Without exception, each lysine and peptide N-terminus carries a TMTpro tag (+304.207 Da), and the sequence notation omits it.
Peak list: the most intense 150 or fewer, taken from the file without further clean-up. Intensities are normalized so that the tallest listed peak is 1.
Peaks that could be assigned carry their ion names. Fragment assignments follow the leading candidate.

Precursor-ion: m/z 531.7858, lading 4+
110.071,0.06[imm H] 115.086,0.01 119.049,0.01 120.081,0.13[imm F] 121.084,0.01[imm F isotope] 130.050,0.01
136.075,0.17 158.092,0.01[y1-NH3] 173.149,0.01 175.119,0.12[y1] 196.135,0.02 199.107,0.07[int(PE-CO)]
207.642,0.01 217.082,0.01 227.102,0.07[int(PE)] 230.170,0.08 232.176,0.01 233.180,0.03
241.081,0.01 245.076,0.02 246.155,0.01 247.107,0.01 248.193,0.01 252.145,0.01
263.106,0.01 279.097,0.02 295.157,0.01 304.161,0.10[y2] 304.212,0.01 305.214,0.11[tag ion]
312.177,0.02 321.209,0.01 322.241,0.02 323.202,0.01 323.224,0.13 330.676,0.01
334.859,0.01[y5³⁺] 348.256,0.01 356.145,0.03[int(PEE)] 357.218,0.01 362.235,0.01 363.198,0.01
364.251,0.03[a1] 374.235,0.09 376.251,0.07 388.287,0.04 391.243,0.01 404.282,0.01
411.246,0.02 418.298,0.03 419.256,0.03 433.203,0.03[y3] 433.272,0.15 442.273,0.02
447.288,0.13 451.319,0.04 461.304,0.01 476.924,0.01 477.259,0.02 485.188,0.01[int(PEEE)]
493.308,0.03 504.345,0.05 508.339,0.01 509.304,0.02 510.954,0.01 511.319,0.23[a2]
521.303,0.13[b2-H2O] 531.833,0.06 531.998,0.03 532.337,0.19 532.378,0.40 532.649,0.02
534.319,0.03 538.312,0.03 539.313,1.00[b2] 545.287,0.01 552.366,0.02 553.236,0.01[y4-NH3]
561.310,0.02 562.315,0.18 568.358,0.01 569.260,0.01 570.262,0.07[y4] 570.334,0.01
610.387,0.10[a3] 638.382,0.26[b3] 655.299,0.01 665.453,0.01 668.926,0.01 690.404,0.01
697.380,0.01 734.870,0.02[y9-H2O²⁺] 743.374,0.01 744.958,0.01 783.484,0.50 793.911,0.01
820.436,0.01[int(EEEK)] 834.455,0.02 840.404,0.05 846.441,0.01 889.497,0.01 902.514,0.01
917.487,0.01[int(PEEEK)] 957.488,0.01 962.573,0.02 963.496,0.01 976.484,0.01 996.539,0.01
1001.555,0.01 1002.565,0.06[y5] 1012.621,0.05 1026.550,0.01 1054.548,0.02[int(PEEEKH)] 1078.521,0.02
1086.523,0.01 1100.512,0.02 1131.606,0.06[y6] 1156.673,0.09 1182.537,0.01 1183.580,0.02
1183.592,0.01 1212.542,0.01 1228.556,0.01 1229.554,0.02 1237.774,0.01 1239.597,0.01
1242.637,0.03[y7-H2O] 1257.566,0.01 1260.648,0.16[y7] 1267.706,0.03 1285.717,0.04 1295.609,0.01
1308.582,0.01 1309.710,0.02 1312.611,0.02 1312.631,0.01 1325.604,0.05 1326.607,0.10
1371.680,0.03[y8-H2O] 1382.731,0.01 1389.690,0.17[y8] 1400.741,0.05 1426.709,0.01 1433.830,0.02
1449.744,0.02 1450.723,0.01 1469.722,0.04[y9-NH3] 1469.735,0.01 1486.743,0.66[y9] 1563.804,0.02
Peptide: SFVPEEEKHEER (0.99)
PTMs: only the fixed ones
Elemental formula: C81[13C]14H148N20[15N]4O30
Mass error: -0.2 ppm
Explained intensity: 49%
Taxon: Mus musculus
Neutral mass: 2123.114 Da

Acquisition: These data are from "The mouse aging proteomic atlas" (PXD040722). The sample was prepared from Mus musculus. Recorded for this sample: strain: C57BL/6J; genotype: wild type; mixed in run: ages 6, 15, 24 and 30 months. Protease for the digest: trypsin. MS/MS acquired on Orbitrap Fusion Lumos.